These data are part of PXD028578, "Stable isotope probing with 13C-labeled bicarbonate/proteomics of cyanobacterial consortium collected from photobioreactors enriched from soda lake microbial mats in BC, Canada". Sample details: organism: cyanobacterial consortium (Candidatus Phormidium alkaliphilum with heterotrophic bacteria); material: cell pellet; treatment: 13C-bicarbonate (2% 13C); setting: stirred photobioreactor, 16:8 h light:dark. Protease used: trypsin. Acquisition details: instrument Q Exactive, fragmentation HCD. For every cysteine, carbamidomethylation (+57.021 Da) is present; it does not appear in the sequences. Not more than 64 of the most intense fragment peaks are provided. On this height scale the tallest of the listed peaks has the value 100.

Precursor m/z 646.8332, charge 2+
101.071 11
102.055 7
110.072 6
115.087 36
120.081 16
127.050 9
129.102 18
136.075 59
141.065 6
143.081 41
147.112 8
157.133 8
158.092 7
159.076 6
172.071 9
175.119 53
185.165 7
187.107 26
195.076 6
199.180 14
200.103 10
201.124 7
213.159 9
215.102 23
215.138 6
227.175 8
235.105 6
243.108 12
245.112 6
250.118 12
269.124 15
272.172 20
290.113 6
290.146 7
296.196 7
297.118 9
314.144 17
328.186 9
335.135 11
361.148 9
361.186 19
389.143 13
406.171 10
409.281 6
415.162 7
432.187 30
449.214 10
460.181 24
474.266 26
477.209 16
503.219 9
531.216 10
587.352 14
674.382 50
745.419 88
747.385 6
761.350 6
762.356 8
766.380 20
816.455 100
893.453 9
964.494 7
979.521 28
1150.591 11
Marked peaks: y_1 +R = 175.119, y_2 +D = 290.146, y_3 +A = 361.186, y_4 +L = 474.266, y_5 +L = 587.352, y_6 +S = 674.382, y_7 +A = 745.419, y_8 +A = 816.455, y_9 +Y = 979.521, y_11 +GN = 1150.591, b_2 +AA = 143.081, b_3 +G = 200.103, b_4 +N = 314.144, b_5 +Y = 477.209, y_1-NH3 = 158.092, b_4-NH3 = 297.118, b_5-NH3 = 460.181, b_6-NH3 = 531.216, a_2 = 115.087, a_5 = 449.214, internal AS-H2O = 141.065, internal AS = 159.076, internal GN = 172.071, internal LL-CO = 199.180, internal SL = 201.124, internal LL = 227.175, internal YA = 235.105, internal AGN = 243.108, internal GNY = 335.135, internal AGNY = 406.171, imm(Y) = 136.075
Top hit: AAGNYAASLLADR
Confidence: 99%
Other contenders: none close
Mods: none
Theoretical neutral mass: 1291.6521 Da
Intensity explained: 67%
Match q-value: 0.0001
Measured neutral mass: 1291.652 Da
Order taken from the database: none